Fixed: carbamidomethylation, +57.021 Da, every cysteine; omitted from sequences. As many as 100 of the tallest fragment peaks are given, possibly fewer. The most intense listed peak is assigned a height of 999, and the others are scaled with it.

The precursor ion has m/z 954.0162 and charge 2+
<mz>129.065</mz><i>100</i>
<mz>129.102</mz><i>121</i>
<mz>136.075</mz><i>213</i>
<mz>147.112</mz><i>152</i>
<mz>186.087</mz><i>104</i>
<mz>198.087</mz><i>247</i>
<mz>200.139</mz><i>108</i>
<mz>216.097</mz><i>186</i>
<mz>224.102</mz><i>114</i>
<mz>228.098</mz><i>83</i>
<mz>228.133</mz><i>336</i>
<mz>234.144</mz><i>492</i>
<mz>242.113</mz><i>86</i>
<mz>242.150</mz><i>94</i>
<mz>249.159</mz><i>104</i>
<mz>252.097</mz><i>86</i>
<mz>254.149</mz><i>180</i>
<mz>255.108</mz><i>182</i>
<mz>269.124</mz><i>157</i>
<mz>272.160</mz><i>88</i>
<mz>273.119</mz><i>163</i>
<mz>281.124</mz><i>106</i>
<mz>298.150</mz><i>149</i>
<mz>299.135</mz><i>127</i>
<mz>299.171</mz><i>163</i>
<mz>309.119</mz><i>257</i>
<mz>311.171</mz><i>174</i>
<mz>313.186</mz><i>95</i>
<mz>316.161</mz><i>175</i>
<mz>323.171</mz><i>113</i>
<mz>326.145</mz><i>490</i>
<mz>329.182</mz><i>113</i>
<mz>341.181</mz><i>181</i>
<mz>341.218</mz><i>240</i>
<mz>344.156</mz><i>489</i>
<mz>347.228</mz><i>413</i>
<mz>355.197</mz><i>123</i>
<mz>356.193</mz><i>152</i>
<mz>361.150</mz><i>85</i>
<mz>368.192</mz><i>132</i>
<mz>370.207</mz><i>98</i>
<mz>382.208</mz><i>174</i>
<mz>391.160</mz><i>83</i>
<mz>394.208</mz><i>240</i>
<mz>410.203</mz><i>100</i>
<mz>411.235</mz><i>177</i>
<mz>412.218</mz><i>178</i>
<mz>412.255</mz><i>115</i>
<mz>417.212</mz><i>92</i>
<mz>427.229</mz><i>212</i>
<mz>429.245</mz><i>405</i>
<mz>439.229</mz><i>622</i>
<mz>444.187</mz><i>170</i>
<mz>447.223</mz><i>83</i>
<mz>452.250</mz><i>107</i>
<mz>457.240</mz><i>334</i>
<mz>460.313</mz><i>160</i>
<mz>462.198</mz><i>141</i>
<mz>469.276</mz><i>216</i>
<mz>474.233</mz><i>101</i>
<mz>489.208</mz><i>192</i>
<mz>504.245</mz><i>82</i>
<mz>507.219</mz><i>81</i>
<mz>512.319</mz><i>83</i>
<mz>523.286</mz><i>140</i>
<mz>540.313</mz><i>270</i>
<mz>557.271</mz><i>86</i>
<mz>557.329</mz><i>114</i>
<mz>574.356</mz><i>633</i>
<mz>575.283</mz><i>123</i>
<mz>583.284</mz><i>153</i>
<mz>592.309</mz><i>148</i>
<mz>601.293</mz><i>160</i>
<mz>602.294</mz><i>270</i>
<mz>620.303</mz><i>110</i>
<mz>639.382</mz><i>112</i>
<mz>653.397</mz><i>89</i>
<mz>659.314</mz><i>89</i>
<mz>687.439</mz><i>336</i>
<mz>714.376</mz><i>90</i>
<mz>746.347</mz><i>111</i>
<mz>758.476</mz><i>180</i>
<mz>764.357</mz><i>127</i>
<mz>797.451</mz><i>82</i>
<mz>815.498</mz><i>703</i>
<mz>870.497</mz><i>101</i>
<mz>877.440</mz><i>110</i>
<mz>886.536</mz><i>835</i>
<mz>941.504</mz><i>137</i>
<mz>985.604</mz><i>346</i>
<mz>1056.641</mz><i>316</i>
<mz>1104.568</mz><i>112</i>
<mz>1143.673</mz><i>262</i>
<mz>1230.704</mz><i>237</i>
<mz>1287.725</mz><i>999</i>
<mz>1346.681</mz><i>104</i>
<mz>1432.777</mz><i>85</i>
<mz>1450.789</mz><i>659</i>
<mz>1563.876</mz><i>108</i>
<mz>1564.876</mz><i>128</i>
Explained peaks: 147.11 y1 | 234.14 y2 | 347.23 y3 | 460.31 y4 | 574.36 y5 | 687.44 y6 | 758.48 y7 | 815.50 y8 | 886.54 y9 | 985.60 y10 | 1056.64 y11 | 1143.67 y12 | 1230.70 y13 | 1287.73 y14 | 1450.79 y15 | 1563.88 y16 | 129.07 b2 | 186.09 b3 | 273.12 b4 | 344.16 b5 | 457.24 b6 | 620.30 b7 | 764.36 b9 | 129.10 y1-H2O | 557.33 y5-NH3 | 1432.78 y15-H2O | 255.11 b4-H2O | 326.15 b5-H2O | 439.23 b6-H2O | 602.29 b7-H2O | 659.31 b8-H2O | 746.35 b9-H2O | 316.16 a5 | 429.25 a6 | 592.31 a7 | 198.09 int. AGS-H2O | 200.14 int. IN-CO | 216.10 int. AGS | 228.13 int. IN | 242.15 int. AVA | 254.15 int. SAL-H2O | 272.16 int. SAL | 299.17 int. AIN | 313.19 int. AGAI | 329.18 int. GSAL | 341.22 int. INI | 356.19 int. GAIN | 412.26 int. AINI | 136.08 Y immonium | 1564.88 y16 13C
Top hit: GAGSALYGSSAVAGAINIISK, high
Modified residues: none
Chemical formula: C83H139N23O28
Monoisotopic mass: 1906.0160 Da
Mass error: +1.0 ppm
Intensity explained: 67%
Bonds covered: 19 of 20
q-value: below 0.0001
Observed mass: 1906.018 Da

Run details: The biological material was derived from Prevotella intermedia ATCC 25611 = DSM 20706. Experimental condition: strain: ATCC 25611; medium: brain-heart infusion and tryptic soy broth with hemin, vitamin K and cysteine; time: 24 h growth. Proteins were cut into peptides with trypsin. The mass spectrometer used for acquisition was Orbitrap Fusion Lumos.